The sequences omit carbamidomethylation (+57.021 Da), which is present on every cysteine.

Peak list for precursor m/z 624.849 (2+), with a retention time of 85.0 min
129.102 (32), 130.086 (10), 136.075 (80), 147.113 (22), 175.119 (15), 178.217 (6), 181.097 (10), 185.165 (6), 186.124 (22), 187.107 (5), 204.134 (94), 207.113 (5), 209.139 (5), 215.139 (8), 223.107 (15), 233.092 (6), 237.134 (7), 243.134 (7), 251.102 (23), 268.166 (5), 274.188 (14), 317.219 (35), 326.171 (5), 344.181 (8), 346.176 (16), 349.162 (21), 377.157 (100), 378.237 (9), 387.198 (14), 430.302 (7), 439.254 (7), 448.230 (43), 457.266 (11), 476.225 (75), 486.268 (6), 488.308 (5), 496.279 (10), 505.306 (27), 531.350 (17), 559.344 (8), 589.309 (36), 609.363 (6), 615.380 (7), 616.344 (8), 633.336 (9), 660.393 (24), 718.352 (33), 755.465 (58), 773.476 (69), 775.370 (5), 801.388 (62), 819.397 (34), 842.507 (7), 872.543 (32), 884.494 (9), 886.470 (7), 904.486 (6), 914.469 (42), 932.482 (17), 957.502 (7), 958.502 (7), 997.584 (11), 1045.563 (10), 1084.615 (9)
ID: [-17.0265]-QQHVIETLIGK (99%)
Modifications: cyclisation to pyroglutamate on the N-terminus
Molecular formula: C56H93N15O17
Intensity explained: 74%
Measured neutral mass: 1247.683 Da
Annotation:
147.11 y1
204.13 y2
317.22 y3
430.30 y4
531.35 y5
660.39 y6
773.48 y7
872.54 y8
505.31 y9²⁺
377.16 b3
476.23 b4
589.31 b5
718.35 b6
819.40 b7
932.48 b8
1045.56 b9
129.10 y1-H2O
130.09 y1-NH3
186.12 y2-H2O
187.11 y2-NH3
755.47 y7-H2O
378.24 y7-H2O²⁺
801.39 b7-H2O
914.47 b8-H2O
349.16 a3
448.23 a4
904.49 a8
209.14 HV-CO internal
215.14 TL internal
237.13 HV internal
243.13 IE internal
326.17 IET-H2O internal
344.18 IET internal
457.27 IETL internal

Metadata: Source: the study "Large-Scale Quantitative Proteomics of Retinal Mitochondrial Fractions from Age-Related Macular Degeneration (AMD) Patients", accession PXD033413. The sample derives from Homo sapiens. Protease: trypsin. The spectra were recorded on Orbitrap Fusion Lumos.